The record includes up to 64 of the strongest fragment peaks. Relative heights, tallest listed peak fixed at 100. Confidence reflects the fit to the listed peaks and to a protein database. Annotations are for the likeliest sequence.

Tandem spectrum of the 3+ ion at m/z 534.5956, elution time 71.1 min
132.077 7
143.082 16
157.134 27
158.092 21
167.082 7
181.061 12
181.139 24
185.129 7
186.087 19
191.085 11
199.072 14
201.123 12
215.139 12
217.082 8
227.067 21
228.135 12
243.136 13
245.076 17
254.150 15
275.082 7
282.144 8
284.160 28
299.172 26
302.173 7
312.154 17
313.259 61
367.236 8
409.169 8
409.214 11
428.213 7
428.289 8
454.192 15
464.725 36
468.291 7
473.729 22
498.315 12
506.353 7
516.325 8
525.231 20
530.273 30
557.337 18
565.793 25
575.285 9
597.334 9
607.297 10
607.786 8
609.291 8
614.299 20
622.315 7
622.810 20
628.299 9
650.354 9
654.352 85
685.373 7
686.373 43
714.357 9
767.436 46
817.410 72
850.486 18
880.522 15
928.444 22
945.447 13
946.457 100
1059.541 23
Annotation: [(181.139, "y1"), (313.259, "y2"), (157.134, "y2^2"), (428.289, "y3"), (557.337, "y4"), (686.373, "y5"), (817.410, "y6"), (409.214, "y6^2"), (946.457, "y7"), (473.729, "y7^2"), (1059.541, "y8"), (530.273, "y8^2"), (565.793, "y9^2"), (622.810, "y10^2"), (245.076, "b2"), (928.444, "y7-H2O"), (464.725, "y7-H2O^2"), (614.299, "y10-NH3^2"), (227.067, "b2-H2O"), (454.192, "b4-H2O"), (525.231, "b5-H2O"), (217.082, "a2"), (158.092, "int. NA-CO"), (185.129, "int. AI"), (186.087, "int. NA"), (215.139, "int. IE-CO"), (228.135, "int. IN"), (243.136, "int. IE"), (299.172, "int. INA"), (428.213, "int. NAIE")]
Best hit: EDINAIEMEEDK[Label:2H(4)]R[Label:13C(6)]
ID confidence: confident
Next best: none found
PTMs: a SILAC label on K12 and a heavy SILAC label on R13
Molecular formula: C58[13C]6H102[2H]4N18O27S
Monoisotopic mass: 1600.7648 Da
Share of listed intensity explained: 62%
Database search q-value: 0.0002
Species: Homo sapiens
Residues whose order the peaks leave open: E1-D2

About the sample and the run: The sample was taken from Homo sapiens. Sample details: strain: HEK293T; material: cells; extract: FLAG pull-down of PP7-tagged RNA. Cleavage enzyme: trypsin. Acquisition: HCD on Orbitrap Fusion.